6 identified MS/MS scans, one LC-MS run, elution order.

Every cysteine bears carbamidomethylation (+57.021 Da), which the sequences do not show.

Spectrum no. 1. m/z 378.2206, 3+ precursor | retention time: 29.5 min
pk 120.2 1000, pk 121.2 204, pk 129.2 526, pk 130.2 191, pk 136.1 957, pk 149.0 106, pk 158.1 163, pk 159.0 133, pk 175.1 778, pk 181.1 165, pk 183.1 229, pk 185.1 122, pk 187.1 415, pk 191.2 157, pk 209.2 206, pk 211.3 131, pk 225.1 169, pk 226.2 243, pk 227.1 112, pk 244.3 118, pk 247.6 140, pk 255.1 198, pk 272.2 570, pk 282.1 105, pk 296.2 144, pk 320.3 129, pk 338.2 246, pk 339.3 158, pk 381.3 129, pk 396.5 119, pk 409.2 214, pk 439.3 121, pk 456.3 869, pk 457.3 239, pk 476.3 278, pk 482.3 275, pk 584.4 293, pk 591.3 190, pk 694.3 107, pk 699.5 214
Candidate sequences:
  LSHAIEPIPR | 0.98
Peak assignments:
pk 120.2 1000 ?, pk 121.2 204 ?, pk 129.2 526 ?, pk 130.2 191 ?, pk 136.1 957 ?, pk 149.0 106 ?, pk 158.1 163 y(1)-NH3, pk 159.0 133 ?, pk 175.1 778 y(1), pk 181.1 165 ?, pk 183.1 229 b(2)-H2O, pk 185.1 122 ?, pk 187.1 415 ?, pk 191.2 157 ?, pk 209.2 206 ?, pk 211.3 131 ?, pk 225.1 169 ?, pk 226.2 243 ?, pk 227.1 112 ?, pk 244.3 118 ?, pk 247.6 140 ?, pk 255.1 198 y(2)-NH3, pk 272.2 570 y(2), pk 282.1 105 ?, pk 296.2 144 ?, pk 320.3 129 ?, pk 338.2 246 b(3), pk 339.3 158 ?, pk 381.3 129 a(4), pk 396.5 119 ?, pk 409.2 214 b(4), pk 439.3 121 ?, pk 456.3 869 ?, pk 457.3 239 ?, pk 476.3 278 ?, pk 482.3 275 y(4), pk 584.4 293 ?, pk 591.3 190 ?, pk 694.3 107 ?, pk 699.5 214 ?

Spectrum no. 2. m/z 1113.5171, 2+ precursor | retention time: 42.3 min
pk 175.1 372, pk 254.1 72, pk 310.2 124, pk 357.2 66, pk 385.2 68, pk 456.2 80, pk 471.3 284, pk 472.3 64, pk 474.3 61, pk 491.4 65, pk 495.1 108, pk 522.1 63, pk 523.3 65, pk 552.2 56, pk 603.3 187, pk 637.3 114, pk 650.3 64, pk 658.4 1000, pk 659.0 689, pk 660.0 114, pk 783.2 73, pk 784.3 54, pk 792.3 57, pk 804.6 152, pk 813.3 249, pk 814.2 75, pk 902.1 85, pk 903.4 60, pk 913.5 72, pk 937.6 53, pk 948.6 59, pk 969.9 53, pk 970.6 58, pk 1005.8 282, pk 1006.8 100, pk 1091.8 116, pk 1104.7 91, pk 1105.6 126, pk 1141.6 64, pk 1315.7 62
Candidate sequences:
  TDVSAQPPDPDDNRDVLTDR | 0.90
Peak assignments:
pk 175.1 372 y(1), pk 254.1 72 ?, pk 310.2 124 ?, pk 357.2 66 ?, pk 385.2 68 b(4)-H2O, pk 456.2 80 b(5)-H2O, pk 471.3 284 ?, pk 472.3 64 ?, pk 474.3 61 b(5), pk 491.4 65 ?, pk 495.1 108 ?, pk 522.1 63 ?, pk 523.3 65 ?, pk 552.2 56 ?, pk 603.3 187 y(5), pk 637.3 114 ?, pk 650.3 64 ?, pk 658.4 1000 y(11) 2+, pk 659.0 689 ?, pk 660.0 114 ?, pk 783.2 73 ?, pk 784.3 54 ?, pk 792.3 57 ?, pk 804.6 152 ?, pk 813.3 249 y(14) 2+, pk 814.2 75 ?, pk 902.1 85 ?, pk 903.4 60 y(16)-H2O 2+, pk 913.5 72 ?, pk 937.6 53 ?, pk 948.6 59 ?, pk 969.9 53 ?, pk 970.6 58 y(8)-H2O, pk 1005.8 282 y(18) 2+, pk 1006.8 100 ?, pk 1091.8 116 ?, pk 1104.7 91 precursor-H2O 2+, pk 1105.6 126 ?, pk 1141.6 64 ?, pk 1315.7 62 y(11)

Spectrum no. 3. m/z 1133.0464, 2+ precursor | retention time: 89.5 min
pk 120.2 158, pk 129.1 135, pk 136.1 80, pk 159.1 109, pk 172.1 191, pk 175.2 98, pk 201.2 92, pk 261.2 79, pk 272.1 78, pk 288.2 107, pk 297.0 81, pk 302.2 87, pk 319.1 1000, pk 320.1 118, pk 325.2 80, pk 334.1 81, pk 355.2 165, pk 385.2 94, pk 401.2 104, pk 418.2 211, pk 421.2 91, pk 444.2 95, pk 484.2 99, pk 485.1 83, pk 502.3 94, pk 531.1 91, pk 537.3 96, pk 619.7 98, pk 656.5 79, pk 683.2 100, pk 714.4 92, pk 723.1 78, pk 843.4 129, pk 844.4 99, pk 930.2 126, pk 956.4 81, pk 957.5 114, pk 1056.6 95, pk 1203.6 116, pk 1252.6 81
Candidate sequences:
  NGFVFGEAGALM[Oxidation]VIETEEHAK | 0.90
Peak assignments:
pk 120.2 158 ?, pk 129.1 135 y(1)-H2O, pk 136.1 80 ?, pk 159.1 109 ?, pk 172.1 191 b(2), pk 175.2 98 ?, pk 201.2 92 ?, pk 261.2 79 ?, pk 272.1 78 ?, pk 288.2 107 ?, pk 297.0 81 ?, pk 302.2 87 b(3)-NH3, pk 319.1 1000 b(3), pk 320.1 118 ?, pk 325.2 80 ?, pk 334.1 81 ?, pk 355.2 165 y(3), pk 385.2 94 ?, pk 401.2 104 b(4)-NH3, pk 418.2 211 b(4), pk 421.2 91 ?, pk 444.2 95 ?, pk 484.2 99 y(4), pk 485.1 83 ?, pk 502.3 94 ?, pk 531.1 91 ?, pk 537.3 96 a(5), pk 619.7 98 ?, pk 656.5 79 ?, pk 683.2 100 ?, pk 714.4 92 y(6), pk 723.1 78 a(7), pk 843.4 129 y(7), pk 844.4 99 ?, pk 930.2 126 ?, pk 956.4 81 y(8), pk 957.5 114 ?, pk 1056.6 95 ?, pk 1203.6 116 ?, pk 1252.6 81 ?

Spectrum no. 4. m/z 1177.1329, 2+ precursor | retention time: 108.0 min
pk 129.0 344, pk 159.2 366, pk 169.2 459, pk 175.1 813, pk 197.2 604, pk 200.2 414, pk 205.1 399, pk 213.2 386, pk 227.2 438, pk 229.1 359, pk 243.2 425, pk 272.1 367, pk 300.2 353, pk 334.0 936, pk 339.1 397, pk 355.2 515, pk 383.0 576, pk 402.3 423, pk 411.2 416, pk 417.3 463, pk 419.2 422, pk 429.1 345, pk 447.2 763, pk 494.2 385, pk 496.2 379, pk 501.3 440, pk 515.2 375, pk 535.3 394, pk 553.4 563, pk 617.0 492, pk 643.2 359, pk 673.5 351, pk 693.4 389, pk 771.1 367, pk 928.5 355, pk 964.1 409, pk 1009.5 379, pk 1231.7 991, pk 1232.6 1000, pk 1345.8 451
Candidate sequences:
  GM[Oxidation]ELLGPVPVLPGLGTLFEGGRQ | 0.90
Peak assignments:
pk 129.0 344 y(1)-H2O, pk 159.2 366 ?, pk 169.2 459 ?, pk 175.1 813 ?, pk 197.2 604 ?, pk 200.2 414 ?, pk 205.1 399 b(2), pk 213.2 386 ?, pk 227.2 438 ?, pk 229.1 359 ?, pk 243.2 425 ?, pk 272.1 367 ?, pk 300.2 353 ?, pk 334.0 936 b(3), pk 339.1 397 ?, pk 355.2 515 ?, pk 383.0 576 ?, pk 402.3 423 ?, pk 411.2 416 ?, pk 417.3 463 y(4), pk 419.2 422 a(4), pk 429.1 345 b(4)-H2O, pk 447.2 763 b(4), pk 494.2 385 ?, pk 496.2 379 ?, pk 501.3 440 ?, pk 515.2 375 ?, pk 535.3 394 ?, pk 553.4 563 ?, pk 617.0 492 ?, pk 643.2 359 ?, pk 673.5 351 ?, pk 693.4 389 y(6), pk 771.1 367 y(15) 2+, pk 928.5 355 ?, pk 964.1 409 ?, pk 1009.5 379 b(10), pk 1231.7 991 y(12), pk 1232.6 1000 ?, pk 1345.8 451 ?

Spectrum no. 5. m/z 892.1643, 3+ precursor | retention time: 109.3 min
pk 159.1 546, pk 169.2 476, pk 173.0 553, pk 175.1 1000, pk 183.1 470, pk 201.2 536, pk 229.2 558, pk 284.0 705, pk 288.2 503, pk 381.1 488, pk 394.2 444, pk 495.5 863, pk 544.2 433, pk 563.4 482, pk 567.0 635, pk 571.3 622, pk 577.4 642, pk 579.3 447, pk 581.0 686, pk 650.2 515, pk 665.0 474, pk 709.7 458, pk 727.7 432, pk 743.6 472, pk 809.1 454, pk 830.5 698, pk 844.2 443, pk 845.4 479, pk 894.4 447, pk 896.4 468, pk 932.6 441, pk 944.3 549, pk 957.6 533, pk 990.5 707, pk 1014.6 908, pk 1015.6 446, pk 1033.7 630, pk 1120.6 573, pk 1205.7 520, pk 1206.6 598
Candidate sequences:
  APVPVIGAINGPAIGAGVILAM[Oxidation]ICDLR | 0.90
Peak assignments:
pk 159.1 546 ?, pk 169.2 476 b(2), pk 173.0 553 ?, pk 175.1 1000 y(1), pk 183.1 470 ?, pk 201.2 536 ?, pk 229.2 558 ?, pk 284.0 705 ?, pk 288.2 503 y(2), pk 381.1 488 ?, pk 394.2 444 ?, pk 495.5 863 ?, pk 544.2 433 ?, pk 563.4 482 y(4), pk 567.0 635 ?, pk 571.3 622 ?, pk 577.4 642 b(6), pk 579.3 447 b(13) 2+, pk 581.0 686 ?, pk 650.2 515 ?, pk 665.0 474 ?, pk 709.7 458 ?, pk 727.7 432 ?, pk 743.6 472 ?, pk 809.1 454 ?, pk 830.5 698 ?, pk 844.2 443 ?, pk 845.4 479 ?, pk 894.4 447 y(7), pk 896.4 468 ?, pk 932.6 441 b(10), pk 944.3 549 ?, pk 957.6 533 ?, pk 990.5 707 ?, pk 1014.6 908 ?, pk 1015.6 446 ?, pk 1033.7 630 ?, pk 1120.6 573 y(9), pk 1205.7 520 ?, pk 1206.6 598 ?

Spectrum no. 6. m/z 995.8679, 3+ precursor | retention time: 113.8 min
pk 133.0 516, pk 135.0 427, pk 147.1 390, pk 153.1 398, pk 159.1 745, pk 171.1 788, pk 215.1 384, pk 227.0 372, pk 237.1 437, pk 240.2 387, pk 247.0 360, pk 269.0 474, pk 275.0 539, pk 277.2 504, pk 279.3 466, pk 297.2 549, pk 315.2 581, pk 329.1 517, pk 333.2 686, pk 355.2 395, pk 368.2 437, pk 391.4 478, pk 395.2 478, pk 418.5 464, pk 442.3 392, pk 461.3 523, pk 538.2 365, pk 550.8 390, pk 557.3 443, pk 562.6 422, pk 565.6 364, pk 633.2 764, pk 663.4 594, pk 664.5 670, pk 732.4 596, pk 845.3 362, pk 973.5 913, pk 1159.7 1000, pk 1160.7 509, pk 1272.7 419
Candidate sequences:
  LNLGSIANTTELTEQQLWGALVATAAATK | 0.90
Peak assignments:
pk 133.0 516 ?, pk 135.0 427 ?, pk 147.1 390 y(1), pk 153.1 398 ?, pk 159.1 745 immonium W, pk 171.1 788 ?, pk 215.1 384 ?, pk 227.0 372 ?, pk 237.1 437 ?, pk 240.2 387 ?, pk 247.0 360 ?, pk 269.0 474 ?, pk 275.0 539 ?, pk 277.2 504 ?, pk 279.3 466 ?, pk 297.2 549 ?, pk 315.2 581 ?, pk 329.1 517 ?, pk 333.2 686 ?, pk 355.2 395 ?, pk 368.2 437 ?, pk 391.4 478 ?, pk 395.2 478 ?, pk 418.5 464 ?, pk 442.3 392 ?, pk 461.3 523 y(5), pk 538.2 365 ?, pk 550.8 390 ?, pk 557.3 443 ?, pk 562.6 422 ?, pk 565.6 364 ?, pk 633.2 764 y(7), pk 663.4 594 ?, pk 664.5 670 ?, pk 732.4 596 y(8), pk 845.3 362 ?, pk 973.5 913 y(11), pk 1159.7 1000 y(12), pk 1160.7 509 y(12) isotope, pk 1272.7 419 y(13)

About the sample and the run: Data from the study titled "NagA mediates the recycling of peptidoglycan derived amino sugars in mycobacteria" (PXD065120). Source species: Mycolicibacterium smegmatis. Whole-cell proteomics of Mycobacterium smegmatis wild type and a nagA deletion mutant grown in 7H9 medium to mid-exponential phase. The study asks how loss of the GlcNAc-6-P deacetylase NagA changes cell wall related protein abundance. The sample: material: whole cells; medium: Middlebrook 7H9; time: mid-exponential phase (OD600 0.8); genotype: nagA deletion mutant. Digestion of the proteins employed trypsin. Source instrument: Orbitrap Fusion. Expect fragment mass errors of up to 0.5 m/z.